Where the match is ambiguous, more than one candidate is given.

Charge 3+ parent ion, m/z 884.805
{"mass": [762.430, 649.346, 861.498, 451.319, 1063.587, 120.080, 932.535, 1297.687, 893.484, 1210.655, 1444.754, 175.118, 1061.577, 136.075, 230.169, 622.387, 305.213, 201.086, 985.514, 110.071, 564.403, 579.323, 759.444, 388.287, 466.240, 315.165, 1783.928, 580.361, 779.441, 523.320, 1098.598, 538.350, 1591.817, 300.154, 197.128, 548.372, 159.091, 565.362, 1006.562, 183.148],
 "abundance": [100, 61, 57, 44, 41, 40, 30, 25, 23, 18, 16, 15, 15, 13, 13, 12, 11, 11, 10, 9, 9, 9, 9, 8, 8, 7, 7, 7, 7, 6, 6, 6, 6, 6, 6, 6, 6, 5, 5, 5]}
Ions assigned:
| m/z | ion |
|---|---|
| 175.118 | y1 +R |
| 466.240 | y3 +YQ |
| 579.323 | y4 +L |
| 779.441 | y6 +SI |
| 893.484 | y7 +N |
| 1006.562 | y8 +I |
| 1063.587 | y9 +G |
| 1210.655 | y10 +F |
| 1297.687 | y11 +S |
| 1444.754 | y12 +F |
| 1591.817 | y13 +F |
| 649.346 | b4 |
| 762.430 | b5 +I |
| 861.498 | b6 +V |
| 932.535 | b7 +A |
| 1061.577 | b8 +E |
| 201.086 | internal-AE |
| 300.154 | internal-VAE |
| 315.165 | internal-INS |
| 120.080 | immonium F |
| 136.075 | immonium Y |
| 305.213 | tag ion |
Best match: (+304.21)-GSAEIVAEFFSFGINSILYQR
Certainty: 0.99
Other contenders: nothing close
Modifications: a TMTpro tag on the N-terminus
Backbone bonds with an ion: 15 of 20
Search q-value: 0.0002
Protein's organism: Mus musculus
Neutral mass: 2651.393 Da
Residues the ladder does not order: G1-E4, S16-I17, Y19-Q20

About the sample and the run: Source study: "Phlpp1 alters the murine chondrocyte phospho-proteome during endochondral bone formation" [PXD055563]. The biological source of the sample is Mus musculus. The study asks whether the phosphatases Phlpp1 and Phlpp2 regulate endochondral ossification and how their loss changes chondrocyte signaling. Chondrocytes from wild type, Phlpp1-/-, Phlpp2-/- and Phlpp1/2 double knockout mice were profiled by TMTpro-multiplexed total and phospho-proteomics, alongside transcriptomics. Sample conditions: material: chondrocytes; extract: total protein (unenriched); fraction: 03. Proteolysis: trypsin. Mass spectrometer used: Orbitrap Fusion Lumos.